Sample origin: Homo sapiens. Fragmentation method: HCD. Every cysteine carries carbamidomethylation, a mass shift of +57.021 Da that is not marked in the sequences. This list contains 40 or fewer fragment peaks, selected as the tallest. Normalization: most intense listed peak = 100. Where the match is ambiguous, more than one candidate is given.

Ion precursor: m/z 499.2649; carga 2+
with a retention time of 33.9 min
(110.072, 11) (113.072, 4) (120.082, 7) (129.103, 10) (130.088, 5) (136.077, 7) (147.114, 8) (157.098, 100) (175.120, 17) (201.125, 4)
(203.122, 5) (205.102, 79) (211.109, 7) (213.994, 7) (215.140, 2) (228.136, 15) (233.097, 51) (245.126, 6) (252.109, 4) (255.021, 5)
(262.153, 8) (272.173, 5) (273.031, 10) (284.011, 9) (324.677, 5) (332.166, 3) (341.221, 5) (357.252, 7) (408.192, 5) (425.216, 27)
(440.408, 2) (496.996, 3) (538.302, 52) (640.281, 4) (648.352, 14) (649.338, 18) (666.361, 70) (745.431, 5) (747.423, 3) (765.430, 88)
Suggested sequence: TMVQLYSR [0.99]
Modified residues: none | Formula: C43H72N12O13S | Mass error: +9.0 ppm | Matched intensity: 68% | Backbone bonds with an ion: 6 of 7 | Source protein: Lipocalin-15 (LCN15, Q6UWW0) | Protein positions: 134-141 | Organism: Homo sapiens | Measured neutral mass: 996.515 Da
Ion assignments: y1 = 175.12, y2 = 262.15, y3 = 425.22, y4 = 538.30, y5 = 666.36, y6 = 765.43, b2 = 233.10, b3 = 332.17, y2-NH3 = 245.13, y3-NH3 = 408.19, y5-H2O = 648.35, y5-NH3 = 649.34, y5-H2O^2 = 324.68, y6-H2O = 747.42, a2 = 205.10, internal VQ = 228.14, internal VQL = 341.22, Y immonium = 136.08